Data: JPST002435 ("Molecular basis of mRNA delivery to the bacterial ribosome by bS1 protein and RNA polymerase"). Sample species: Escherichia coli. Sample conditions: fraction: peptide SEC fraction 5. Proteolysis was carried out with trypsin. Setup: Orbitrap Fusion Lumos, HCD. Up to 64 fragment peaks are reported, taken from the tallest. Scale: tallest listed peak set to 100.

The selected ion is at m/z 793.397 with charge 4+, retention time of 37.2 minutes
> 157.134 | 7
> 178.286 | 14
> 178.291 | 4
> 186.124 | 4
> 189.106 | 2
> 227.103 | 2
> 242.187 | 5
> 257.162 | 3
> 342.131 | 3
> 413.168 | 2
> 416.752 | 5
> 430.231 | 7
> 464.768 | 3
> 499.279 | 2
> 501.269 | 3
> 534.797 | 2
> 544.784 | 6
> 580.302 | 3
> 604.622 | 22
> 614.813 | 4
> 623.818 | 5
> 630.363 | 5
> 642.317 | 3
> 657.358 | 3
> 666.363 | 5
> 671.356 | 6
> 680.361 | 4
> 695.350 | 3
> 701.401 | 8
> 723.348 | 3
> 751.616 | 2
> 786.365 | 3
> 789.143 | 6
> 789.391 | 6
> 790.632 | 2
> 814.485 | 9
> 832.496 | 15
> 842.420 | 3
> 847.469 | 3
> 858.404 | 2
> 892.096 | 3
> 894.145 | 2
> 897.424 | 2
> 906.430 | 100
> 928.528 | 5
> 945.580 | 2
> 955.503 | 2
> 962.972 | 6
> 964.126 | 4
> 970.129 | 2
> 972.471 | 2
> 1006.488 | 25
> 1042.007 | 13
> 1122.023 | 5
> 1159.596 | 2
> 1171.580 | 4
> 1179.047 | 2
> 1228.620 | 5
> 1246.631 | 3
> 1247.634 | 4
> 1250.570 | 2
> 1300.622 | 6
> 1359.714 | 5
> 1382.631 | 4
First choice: AGKPYLALNC[Carbamidomethyl]ASIPEDAVESELFGHAPEGK
Reliability: 99%
Modified residues: carbamidomethylation on C10; Elemental formula: C140H216N36O46S; Theoretical neutral mass: 3169.5390 Da; Explained intensity: 76%; Neutral mass: 3169.559 Da
Peak assignments: y_4 = 430.231, y_5 = 501.269, y_7 = 695.350, y_8 = 842.420, y_9 = 955.503, y_11 = 1171.580, y_12 = 1300.622, y_17²⁺ = 906.430, y_17³⁺ = 604.622, y_18²⁺ = 962.972, y_18³⁺ = 642.317, y_19²⁺ = 1006.488, y_20²⁺ = 1042.007, y_21²⁺ = 1122.023, y_22²⁺ = 1179.047, y_22³⁺ = 786.365, b_3 = 257.162, b_6 = 630.363, b_7 = 701.401, b_8 = 814.485, b_9 = 928.528, b_9²⁺ = 464.768, b_10²⁺ = 544.784, b_11 = 1159.596, b_11²⁺ = 580.302, b_12 = 1246.631, b_12²⁺ = 623.818, b_13 = 1359.714, b_13²⁺ = 680.361, y_2-H2O = 186.124, y_17-H2O²⁺ = 897.424, b_12-H2O = 1228.620, b_12-H2O²⁺ = 614.813, b_13-H2O²⁺ = 671.356, parent-NH3⁴⁺ = 789.143, internal PE = 227.103, internal PED = 342.131, internal PEDA = 413.168, parent-NH3⁴⁺ iso1 = 789.391, b_12 iso1 = 1247.634